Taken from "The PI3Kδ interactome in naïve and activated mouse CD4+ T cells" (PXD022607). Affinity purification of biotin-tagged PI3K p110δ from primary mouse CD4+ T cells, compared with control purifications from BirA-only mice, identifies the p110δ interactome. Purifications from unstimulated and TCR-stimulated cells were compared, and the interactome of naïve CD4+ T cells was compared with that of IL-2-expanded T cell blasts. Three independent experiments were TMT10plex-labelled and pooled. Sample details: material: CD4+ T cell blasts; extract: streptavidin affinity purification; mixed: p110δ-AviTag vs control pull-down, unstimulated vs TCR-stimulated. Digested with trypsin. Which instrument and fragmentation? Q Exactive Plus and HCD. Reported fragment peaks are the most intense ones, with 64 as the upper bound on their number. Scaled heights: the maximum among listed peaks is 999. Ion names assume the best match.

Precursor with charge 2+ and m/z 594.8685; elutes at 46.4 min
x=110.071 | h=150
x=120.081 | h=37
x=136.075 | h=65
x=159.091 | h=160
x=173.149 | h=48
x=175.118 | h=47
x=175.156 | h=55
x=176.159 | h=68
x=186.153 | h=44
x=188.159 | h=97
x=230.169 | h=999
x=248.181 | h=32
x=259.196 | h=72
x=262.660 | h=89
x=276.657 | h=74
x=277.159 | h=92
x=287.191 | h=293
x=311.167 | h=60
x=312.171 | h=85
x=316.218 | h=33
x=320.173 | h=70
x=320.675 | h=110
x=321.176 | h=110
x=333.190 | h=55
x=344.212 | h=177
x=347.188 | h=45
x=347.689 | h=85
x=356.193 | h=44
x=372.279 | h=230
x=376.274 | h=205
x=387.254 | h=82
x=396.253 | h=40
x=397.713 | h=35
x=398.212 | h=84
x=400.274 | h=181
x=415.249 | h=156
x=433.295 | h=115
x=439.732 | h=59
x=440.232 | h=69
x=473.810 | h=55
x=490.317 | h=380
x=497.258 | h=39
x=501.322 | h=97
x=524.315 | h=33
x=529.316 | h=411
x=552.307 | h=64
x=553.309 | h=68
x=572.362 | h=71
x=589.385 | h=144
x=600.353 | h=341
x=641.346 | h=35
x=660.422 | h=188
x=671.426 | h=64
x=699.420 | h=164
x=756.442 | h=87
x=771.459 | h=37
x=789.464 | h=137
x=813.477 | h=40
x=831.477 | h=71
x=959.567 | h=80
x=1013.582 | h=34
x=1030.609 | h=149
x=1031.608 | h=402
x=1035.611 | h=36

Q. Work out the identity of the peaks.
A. y1 +K(tmt) = 376.274; y2 +G = 433.295; y3 +G = 490.317; y4 +V = 589.385; y5 +A = 660.422; y6 +E = 789.464; b1 +(tmt)-G = 287.191; b2 +I = 400.274; b3 +E = 529.316; b4 +A = 600.353; b5 +V = 699.420; b6 +G = 756.442; y4-NH3 = 572.362; y6-H2O = 771.459; a1 = 259.196; a2 = 372.279; a3 = 501.322; a5 = 671.426; tag ion = 230.169

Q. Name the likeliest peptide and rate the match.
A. (tmt)-GIEAVGGK(tmt), 0.99

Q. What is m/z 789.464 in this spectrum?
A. The peak at m/z 789.464 is the ion y6, which here means the last 6 residues (EAVGGK), charge 1+.

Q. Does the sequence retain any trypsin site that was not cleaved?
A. No missed cleavages.